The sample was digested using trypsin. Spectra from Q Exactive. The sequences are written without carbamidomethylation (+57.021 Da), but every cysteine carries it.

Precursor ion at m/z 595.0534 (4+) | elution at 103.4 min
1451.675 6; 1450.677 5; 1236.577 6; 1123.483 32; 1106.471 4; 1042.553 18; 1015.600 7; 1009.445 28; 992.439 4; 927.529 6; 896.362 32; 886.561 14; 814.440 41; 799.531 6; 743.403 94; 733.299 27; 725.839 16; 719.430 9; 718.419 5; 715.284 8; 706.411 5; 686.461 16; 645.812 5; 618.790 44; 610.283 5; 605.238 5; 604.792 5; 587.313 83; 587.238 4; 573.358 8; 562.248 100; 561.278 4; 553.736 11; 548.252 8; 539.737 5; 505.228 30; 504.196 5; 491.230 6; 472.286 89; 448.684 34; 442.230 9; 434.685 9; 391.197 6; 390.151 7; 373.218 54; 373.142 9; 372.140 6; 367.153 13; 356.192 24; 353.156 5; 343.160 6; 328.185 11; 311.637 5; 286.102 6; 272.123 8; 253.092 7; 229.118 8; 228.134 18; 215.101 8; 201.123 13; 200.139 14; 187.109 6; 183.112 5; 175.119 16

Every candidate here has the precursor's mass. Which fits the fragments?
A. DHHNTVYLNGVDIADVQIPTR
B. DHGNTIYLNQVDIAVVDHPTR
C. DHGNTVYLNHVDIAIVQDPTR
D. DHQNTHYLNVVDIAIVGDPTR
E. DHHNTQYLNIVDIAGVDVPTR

Result: E, DHHNTQYLNIVDIAGVDVPTR. Number of matched b and y ions: 6 for A, 3 for B, 3 for C, 11 for D and 24 for E.

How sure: 0.99
Annotated peaks: {"175.119": "y1", "373.218": "y3", "472.286": "y4", "587.313": "y5", "743.403": "y7", "814.440": "y8", "927.529": "y9", "1042.553": "y10", "253.092": "b2", "390.151": "b3", "504.196": "b4", "605.238": "b5", "733.299": "b6", "367.153": "b6++", "896.362": "b7", "448.684": "b7++", "1009.445": "b8", "505.228": "b8++", "1123.483": "b9", "562.248": "b9++", "1236.577": "b10", "618.790": "b10++", "1450.677": "b12", "725.839": "b12++", "356.192": "y3-NH3", "228.134": "y4-NH3++", "372.140": "b3-H2O", "715.284": "b6-H2O", "1106.471": "b9-NH3", "553.736": "b9-NH3++", "187.109": "int. VD-CO", "201.123": "int. DI-CO", "215.101": "int. VD", "229.118": "int. DI", "272.123": "int. GVD", "328.185": "int. IVD", "343.160": "int. AGVD", "353.156": "int. HNT", "391.197": "int. YLN", "442.230": "int. NIVD", "1451.675": "b12 iso1"}